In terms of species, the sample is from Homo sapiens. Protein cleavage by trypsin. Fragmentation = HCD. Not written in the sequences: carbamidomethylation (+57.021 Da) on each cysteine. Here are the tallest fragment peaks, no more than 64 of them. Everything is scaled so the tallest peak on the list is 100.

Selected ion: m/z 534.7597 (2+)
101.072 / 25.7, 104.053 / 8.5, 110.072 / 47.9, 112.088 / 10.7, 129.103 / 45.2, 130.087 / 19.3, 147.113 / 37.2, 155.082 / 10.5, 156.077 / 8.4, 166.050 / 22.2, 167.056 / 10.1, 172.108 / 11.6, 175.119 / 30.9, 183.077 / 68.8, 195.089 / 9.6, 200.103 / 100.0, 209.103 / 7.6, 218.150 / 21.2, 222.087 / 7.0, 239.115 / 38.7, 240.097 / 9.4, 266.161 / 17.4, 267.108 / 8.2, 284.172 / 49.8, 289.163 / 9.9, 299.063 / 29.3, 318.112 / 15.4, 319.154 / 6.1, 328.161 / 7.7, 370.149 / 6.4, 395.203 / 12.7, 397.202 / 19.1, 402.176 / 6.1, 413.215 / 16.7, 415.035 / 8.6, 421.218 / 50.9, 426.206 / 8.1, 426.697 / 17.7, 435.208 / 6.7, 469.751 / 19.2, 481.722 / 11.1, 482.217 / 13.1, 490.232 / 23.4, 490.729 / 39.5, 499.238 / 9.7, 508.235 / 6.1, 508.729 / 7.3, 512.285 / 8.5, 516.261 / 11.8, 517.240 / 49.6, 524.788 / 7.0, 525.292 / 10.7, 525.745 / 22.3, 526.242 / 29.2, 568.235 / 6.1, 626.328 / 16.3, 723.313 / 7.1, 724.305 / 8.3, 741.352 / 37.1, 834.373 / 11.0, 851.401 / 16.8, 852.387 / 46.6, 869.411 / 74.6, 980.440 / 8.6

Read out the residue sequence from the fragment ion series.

Neutral precursor mass: 1067.505 Da, from m/z 534.7597 at charge 2+.

y series from the C-terminal end, starting value H2O + H+ (19.018):
y1 147.113: +128.095 = K
y2 284.172: +137.059 = H
y3 413.215: +129.043 = E
y4 512.285: +99.070 = V
y5 626.328: +114.043 = N
y6 741.352: +115.024 = perhaps D
y7 869.411: +128.059 = Q
Taking the last y ion from MH+ leaves 199.10 = a gap that could be A + Q

Starting from a proton (1.007), the b series reads from the N-terminus:
b2 200.103: +199.096 = a gap that could be A + Q
b3 328.161: +128.058 = Q

From these steps alone: <gap 199.096>Q<gap 115.024>NVEHK.

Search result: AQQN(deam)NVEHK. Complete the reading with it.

- AQ: calculated 199.096, observed 199.096
- N(deam): calculated 115.027, observed 115.024
The whole peptide comes to 1067.500 Da, against 1067.505 measured.

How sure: good, 95%
Assignments: 147.113 = y1 +K, 284.172 = y2 +H, 413.215 = y3 +E, 512.285 = y4 +V, 626.328 = y5 +N, 741.352 = y6 +N(deam), 869.411 = y7 +Q, 435.208 = y7^2, 499.238 = y8^2 +Q, 200.103 = b2 +AQ, 328.161 = b3 +Q, 129.103 = y1-H2O, 130.087 = y1-NH3, 266.161 = y2-H2O, 395.203 = y3-H2O, 851.401 = y7-H2O, 852.387 = y7-NH3, 426.206 = y7-H2O^2, 426.697 = y7-NH3^2, 980.440 = y8-NH3, 490.232 = y8-H2O^2, 490.729 = y8-NH3^2, 183.077 = b2-NH3, 172.108 = a2, 526.242 = parent-NH3^2, 239.115 = internal EH-CO, 267.108 = internal EH, 101.072 = imm. Q, 110.072 = imm. H